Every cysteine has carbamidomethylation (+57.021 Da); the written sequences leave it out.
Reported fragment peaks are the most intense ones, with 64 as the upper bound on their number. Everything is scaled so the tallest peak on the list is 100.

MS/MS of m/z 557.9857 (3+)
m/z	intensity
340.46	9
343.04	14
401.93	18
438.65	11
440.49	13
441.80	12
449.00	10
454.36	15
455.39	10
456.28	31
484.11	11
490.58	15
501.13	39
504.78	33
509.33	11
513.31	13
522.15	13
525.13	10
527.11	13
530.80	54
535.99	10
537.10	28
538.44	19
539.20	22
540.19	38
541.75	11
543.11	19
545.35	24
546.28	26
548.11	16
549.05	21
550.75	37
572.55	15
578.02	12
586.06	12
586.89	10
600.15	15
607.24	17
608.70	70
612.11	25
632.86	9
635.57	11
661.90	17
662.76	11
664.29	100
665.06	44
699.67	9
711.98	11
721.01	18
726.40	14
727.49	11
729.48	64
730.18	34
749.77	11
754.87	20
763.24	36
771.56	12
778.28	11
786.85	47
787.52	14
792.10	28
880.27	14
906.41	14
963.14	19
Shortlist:
  VDKIVGPGNQYVALAK (secure, 99%)
Molecular formula: C76H126N20O22
Monoisotopic mass: 1670.9356 Da
Error: -0.2 ppm
Bond coverage: 11 of 15
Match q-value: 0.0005
Protein's organism: Trichococcus patagoniensis
Measured neutral mass: 1670.935 Da
Ion assignments:
ion	m/z
b3	343.04
y4	401.93
b9^2	440.49
b4	456.28
y5	501.13
b10^2	504.78
y10^2	530.80
b5-H2O	537.10
b11^2	586.06
y12^2	608.70
b6	612.11
b12^2	635.57
y6	664.29
y14^2	729.48
b15^2	763.24
y15^2	786.85
y7	792.10
b9	880.27
y8	906.41

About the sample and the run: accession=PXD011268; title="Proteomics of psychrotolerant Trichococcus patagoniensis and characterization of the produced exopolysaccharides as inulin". The sample was obtained from Trichococcus patagoniensis. Conditions of this sample: strain: DSM 18806T; material: cells; treatment: growth at 30 °C; extract: French press lysate, in-gel tryptic digest; fraction: gel slice b. The digestion used trypsin. MS instrument: LTQ Orbitrap | fragmentation: CID. Fragments were measured at unit resolution, so match them within 0.5 m/z.